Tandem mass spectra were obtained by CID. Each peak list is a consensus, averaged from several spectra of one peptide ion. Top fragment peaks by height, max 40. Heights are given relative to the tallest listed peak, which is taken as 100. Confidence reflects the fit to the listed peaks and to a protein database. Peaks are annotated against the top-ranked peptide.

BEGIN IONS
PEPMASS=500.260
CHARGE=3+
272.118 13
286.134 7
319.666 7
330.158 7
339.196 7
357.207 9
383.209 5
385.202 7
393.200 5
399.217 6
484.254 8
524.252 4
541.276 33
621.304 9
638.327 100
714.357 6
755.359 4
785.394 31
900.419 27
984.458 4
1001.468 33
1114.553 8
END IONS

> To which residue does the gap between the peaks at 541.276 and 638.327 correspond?
The gap comes to 97.051. The residue that fits is proline (P), residue mass 97.053.

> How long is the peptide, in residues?
14 amino acid residues.

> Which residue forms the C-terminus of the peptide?
Arginine (R).

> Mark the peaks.
638.327: y6
1001.468: y9
541.276: y5
785.394: y7
900.419: y8
272.118: b3
621.304: y6-NH3
357.207: a4
484.254: y4
1114.553: y10
286.134: int DGI
330.158: int ITD
385.202: b4
319.666: y6++
714.357: b7
399.217: int DGII
393.200: y7++
383.209: y3
524.252: y5-NH3

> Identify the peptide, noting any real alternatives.
1. VDGIITDFPGTAHR	secure

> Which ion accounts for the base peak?
Ion: y6. m/z: 638.327. Corresponds to the last 6 residues (PGTAHR), charge 1+.